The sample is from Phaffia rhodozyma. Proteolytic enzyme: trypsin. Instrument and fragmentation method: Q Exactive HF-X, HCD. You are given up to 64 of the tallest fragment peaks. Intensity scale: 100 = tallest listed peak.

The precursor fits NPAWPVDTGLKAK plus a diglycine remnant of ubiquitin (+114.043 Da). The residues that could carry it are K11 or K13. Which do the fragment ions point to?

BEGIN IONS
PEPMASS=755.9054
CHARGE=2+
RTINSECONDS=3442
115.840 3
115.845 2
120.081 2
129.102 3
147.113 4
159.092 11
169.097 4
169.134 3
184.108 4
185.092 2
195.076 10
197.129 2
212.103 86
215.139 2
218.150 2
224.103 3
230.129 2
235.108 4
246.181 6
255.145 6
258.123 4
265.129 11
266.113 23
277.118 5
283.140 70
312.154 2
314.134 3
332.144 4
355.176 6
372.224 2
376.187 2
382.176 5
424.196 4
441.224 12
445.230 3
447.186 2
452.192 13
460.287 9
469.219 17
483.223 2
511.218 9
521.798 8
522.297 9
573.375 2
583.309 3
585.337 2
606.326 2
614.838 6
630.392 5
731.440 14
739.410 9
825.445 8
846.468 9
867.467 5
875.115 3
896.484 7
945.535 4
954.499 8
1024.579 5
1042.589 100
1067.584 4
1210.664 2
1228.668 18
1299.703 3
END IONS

Ion evidence (y1 at 147.113 and y2 at 218.150) fits K11, not K13. Site: K11. Peptide: NPAWPVDTGLK(+114.04)AK.

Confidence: very strong, 99%
Identified fragments: 1042.589: y9, 212.103: b2, 283.140: b3, 266.113: b3-NH3, 1228.668: y10, 469.219: b4, 731.440: y6, 452.192: b4-NH3, 441.224: a4, 265.129: b3-H2O, 159.092: immonium W, 195.076: b2-NH3, 846.468: y7, 460.287: y3, 522.297: y9^2 iso1, 521.798: y9^2, 355.176: internal-PAW, 614.838: y10^2, 255.145: a3, 1024.579: y9-H2O, 630.392: y5, 945.535: y8, 258.123: internal-AW, 147.113: y1, 169.097: internal-PA, 184.108: a2, 583.309: internal-PVDTGL, 129.102: y1-H2O, 169.134: internal-PV-CO, 1299.703: y11, 197.129: internal-PV, 312.154: internal-PVD, 606.326: y10-NH3^2, 1210.664: y10-H2O, 230.129: internal-AW-CO, 218.150: y2, 573.375: y4